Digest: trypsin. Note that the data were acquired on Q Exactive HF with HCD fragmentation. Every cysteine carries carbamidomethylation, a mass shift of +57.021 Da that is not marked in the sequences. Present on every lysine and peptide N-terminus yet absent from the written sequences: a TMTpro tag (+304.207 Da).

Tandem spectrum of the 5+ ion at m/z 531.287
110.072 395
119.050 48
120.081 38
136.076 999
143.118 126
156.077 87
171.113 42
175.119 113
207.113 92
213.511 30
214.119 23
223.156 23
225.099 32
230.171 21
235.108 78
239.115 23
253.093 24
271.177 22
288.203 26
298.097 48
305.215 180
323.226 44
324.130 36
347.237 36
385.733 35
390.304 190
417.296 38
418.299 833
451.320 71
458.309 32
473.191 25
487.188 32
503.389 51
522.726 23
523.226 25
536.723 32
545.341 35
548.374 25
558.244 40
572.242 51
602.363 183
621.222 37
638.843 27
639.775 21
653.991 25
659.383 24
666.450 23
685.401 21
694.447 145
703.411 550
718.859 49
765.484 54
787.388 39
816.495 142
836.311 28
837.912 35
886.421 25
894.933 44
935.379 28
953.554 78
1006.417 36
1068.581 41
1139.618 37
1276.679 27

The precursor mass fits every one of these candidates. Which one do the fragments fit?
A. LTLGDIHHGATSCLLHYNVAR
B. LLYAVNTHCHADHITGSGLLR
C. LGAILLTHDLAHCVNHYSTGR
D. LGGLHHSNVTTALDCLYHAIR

The answer is B, LLYAVNTHCHADHITGSGLLR. Match counts for b and y ions: 2 for A, 19 for B, 2 for C and 3 for D.

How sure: 99%
Fragment ions: 110.07 = Imm-H, 136.08 = Imm-Y, 143.12 = int. AV-CO, 171.11 = int. AV, 175.12 = y1, 207.11 = int. YA-CO, 214.12 = int. VN, 225.10 = int. DH-CO, 235.11 = int. YA, 239.12 = int. TH, 253.09 = int. DH, 271.18 = y2-NH3, 288.20 = y2, 298.10 = int. HC, 305.22 = tag ion, 324.13 = int. HAD, 390.30 = a1, 418.30 = b1, 458.31 = y4, 503.39 = a2, 545.34 = y5, 602.36 = y6, 638.84 = y12++, 666.45 = a3, 685.40 = y7-H2O, 694.45 = b3, 703.41 = y7, 718.86 = y13++, 765.48 = b4, 787.39 = y14++, 816.50 = y8, 837.91 = y15++, 886.42 = y16-NH3++, 894.93 = y16++, 953.55 = y9, 1068.58 = y10, 1139.62 = y11, 1276.68 = y12